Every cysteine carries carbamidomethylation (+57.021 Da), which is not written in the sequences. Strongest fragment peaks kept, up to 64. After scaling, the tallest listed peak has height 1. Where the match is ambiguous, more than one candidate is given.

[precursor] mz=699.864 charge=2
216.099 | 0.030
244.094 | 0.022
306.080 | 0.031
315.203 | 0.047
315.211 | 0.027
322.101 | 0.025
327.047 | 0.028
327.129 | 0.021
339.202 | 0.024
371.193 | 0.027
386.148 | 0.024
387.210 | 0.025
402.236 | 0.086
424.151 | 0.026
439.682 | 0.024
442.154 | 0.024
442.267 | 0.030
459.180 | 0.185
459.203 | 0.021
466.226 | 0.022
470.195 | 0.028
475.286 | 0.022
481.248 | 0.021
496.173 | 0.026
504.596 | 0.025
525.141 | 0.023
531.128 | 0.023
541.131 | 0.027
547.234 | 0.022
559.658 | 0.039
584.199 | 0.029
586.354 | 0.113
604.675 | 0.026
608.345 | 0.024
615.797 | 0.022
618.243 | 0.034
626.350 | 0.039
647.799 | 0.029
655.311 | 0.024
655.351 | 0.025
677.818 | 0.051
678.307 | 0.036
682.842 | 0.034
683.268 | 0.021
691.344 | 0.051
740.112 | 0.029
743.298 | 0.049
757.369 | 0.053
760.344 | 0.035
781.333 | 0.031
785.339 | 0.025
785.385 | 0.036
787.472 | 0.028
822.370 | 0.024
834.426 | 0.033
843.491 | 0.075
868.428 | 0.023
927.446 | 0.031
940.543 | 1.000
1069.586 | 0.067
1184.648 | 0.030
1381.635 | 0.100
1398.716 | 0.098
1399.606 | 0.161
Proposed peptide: TNNEPGSIAISPAK
Posterior probability: 99%
Theoretical neutral mass: 1397.7151 Da
Bonds covered: 7 of 13
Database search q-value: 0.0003
Source protein: pancreatic elastase II (LOC116040884, A0A8C9YAT5)
Position in protein: 90-103
Stretches of unproven order: T1-N2, G6-I8, A9-I10, P12-K14
Annotated peaks: 216.10 = b2, 244.09 = int(NE), 315.20 = y3, 402.24 = y4, 442.15 = b4-NH3, 459.18 = b4, 586.35 = y6, 683.27 = b7-NH3, 691.34 = parent-NH3++, 843.49 = y9, 940.54 = y10, 1069.59 = y11, 1398.72 = parent

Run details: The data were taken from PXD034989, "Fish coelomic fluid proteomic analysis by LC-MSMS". Enzyme used for proteolysis: trypsin. Instrument: timsTOF Pro.